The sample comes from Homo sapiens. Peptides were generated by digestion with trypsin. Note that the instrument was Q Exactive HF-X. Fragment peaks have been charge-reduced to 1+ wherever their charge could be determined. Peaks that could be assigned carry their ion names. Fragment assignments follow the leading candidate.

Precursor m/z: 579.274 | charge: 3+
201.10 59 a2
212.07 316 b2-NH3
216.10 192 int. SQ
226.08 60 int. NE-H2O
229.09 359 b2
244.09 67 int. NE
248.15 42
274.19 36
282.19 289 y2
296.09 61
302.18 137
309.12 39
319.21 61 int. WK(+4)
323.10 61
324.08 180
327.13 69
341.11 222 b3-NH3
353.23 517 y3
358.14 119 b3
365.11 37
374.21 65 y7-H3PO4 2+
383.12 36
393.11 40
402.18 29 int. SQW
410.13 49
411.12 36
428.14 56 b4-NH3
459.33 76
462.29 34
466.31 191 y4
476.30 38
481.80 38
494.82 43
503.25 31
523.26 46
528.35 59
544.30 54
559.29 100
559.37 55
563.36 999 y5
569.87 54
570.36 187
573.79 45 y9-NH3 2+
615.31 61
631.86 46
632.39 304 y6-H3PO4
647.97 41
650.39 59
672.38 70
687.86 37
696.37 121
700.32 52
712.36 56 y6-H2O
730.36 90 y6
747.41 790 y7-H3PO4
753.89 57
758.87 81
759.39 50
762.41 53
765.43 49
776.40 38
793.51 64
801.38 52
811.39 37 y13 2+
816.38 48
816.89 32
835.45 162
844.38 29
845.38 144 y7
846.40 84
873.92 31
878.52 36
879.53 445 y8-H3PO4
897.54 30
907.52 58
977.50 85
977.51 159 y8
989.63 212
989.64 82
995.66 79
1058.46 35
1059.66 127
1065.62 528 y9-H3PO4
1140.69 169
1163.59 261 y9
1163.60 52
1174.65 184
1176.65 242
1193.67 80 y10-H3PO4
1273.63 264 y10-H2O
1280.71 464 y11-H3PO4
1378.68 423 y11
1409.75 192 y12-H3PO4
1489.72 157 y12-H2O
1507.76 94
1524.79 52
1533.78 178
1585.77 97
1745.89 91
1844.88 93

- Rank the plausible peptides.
  NNESQWK(+4)DS(ph)PLATR(+6) 99%